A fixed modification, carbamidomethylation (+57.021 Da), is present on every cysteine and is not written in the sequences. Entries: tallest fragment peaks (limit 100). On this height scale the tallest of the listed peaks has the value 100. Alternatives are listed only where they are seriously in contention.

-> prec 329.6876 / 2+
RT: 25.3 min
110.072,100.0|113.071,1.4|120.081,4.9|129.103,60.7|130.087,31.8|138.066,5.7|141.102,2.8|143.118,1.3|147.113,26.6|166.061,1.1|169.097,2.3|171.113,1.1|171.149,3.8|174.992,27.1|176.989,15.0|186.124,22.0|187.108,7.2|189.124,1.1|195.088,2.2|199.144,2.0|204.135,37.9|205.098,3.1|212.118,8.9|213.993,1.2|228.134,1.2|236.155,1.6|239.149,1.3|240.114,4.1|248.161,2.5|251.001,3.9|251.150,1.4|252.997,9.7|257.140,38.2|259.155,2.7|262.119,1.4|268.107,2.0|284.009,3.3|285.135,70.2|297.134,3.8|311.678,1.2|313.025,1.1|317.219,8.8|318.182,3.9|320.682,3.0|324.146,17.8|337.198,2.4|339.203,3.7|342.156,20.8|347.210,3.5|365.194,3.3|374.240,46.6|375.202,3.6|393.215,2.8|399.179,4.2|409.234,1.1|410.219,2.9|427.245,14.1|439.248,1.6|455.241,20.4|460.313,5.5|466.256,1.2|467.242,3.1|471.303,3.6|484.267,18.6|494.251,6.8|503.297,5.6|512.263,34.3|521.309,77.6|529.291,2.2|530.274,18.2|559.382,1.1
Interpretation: HFGLGK (0.98)
Modified residues: none; Formula: C31H47N9O7; Calculated mass: 657.3598 Da; Precursor mass error: +1.2 ppm; Backbone bonds with an ion: 5 of 5; Observed mass: 657.361 Da
Marked peaks: 110.072 (immonium H) | 120.081 (immonium F) | 129.103 (y1-18) | 130.087 (y1-17) | 143.118 (int. GL-28) | 147.113 (y1) | 171.113 (int. GL) | 186.124 (y2-18) | 187.108 (y2-17) | 204.135 (y2) | 205.098 (int. FG) | 228.134 (int. GLG) | 257.140 (a2) | 285.135 (b2) | 317.219 (y3) | 318.182 (int. FGL) | 320.682 (p-18^2+) | 324.146 (b3-18) | 342.156 (b3) | 374.240 (y4) | 375.202 (int. FGLG) | 427.245 (a4) | 455.241 (b4) | 484.267 (a5) | 494.251 (b5-18) | 512.263 (b5) | 521.309 (y5)

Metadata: The material is from Homo sapiens. Method used for fragmentation: HCD.